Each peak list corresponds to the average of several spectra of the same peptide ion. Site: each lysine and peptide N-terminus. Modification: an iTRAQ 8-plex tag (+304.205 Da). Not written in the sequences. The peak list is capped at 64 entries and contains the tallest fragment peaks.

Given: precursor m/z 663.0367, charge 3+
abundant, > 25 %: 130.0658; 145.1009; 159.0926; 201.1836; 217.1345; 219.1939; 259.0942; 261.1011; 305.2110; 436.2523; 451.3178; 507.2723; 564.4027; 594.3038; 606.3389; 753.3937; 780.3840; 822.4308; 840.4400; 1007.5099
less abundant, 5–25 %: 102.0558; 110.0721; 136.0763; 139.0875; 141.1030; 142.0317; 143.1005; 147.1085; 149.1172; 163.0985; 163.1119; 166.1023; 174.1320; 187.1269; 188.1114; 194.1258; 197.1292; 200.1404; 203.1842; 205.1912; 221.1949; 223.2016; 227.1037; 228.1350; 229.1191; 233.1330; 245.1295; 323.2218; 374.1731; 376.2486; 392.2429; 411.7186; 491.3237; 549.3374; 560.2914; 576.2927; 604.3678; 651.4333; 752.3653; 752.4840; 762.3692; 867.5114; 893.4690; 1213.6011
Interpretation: SDSWLNIDTSIK
Assignment confidence: secure, 99%
Lower-ranked matches: -
Modifications: only the fixed ones | Order not shown by the fragments: none
Fragment ions: 451.3178: y1; 564.4027: y2; 651.4333: y3; 752.4840: y4; 867.5114: y5; 604.3678: y8++; 392.2429: b1; 507.2723: b2; 594.3038: b3; 780.3840: b4; 893.4690: b5; 1007.5099: b6; 576.2927: b3-H2O; 762.3692: b4-H2O; 159.0926: immonium W; 305.2110: cleaved tag

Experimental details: Organism of origin: Escherichia coli. MS/MS fragmentation: HCD.